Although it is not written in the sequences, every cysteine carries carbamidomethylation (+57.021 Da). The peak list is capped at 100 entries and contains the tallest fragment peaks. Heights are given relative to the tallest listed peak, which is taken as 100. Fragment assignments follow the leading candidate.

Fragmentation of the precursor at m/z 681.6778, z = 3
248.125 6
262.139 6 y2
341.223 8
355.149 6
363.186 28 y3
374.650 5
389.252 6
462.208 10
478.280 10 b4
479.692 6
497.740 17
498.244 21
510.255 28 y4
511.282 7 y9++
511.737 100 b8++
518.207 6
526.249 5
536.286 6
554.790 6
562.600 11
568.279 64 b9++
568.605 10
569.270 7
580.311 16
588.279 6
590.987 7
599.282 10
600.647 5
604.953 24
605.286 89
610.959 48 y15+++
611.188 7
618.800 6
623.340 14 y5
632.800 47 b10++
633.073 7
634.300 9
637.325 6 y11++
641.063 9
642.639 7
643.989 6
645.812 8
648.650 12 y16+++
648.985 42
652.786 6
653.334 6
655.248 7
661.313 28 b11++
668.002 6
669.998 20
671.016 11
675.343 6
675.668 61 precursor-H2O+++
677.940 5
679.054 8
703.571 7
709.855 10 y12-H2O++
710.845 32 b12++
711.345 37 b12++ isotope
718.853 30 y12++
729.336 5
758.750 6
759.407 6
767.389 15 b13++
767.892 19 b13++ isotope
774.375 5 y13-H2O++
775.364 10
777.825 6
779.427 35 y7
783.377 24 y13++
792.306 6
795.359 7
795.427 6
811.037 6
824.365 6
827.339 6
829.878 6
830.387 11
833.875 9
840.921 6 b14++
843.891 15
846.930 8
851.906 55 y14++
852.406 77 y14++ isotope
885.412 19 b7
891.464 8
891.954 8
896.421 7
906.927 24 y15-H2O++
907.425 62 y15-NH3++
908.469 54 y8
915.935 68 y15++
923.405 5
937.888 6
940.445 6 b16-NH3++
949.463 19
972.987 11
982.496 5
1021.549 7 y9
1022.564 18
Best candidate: VIQHEYDHIEGVLFTDK
Confidence in the match: very strong, 99%
Could also be: none close
Molecular formula: C93H139N23O29; Monoisotopic mass: 2042.0109 Da; Precursor mass error: +0.3 ppm; Explained intensity: 60%; Bonds covered: 15 of 16; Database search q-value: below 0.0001; Protein match: Peptide deformylase (def, A0A246GBK4)

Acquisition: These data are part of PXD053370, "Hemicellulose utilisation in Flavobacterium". Species of origin: Flavobacterium sp. F52. The sample was digested using trypsin. Instrument = Orbitrap Fusion.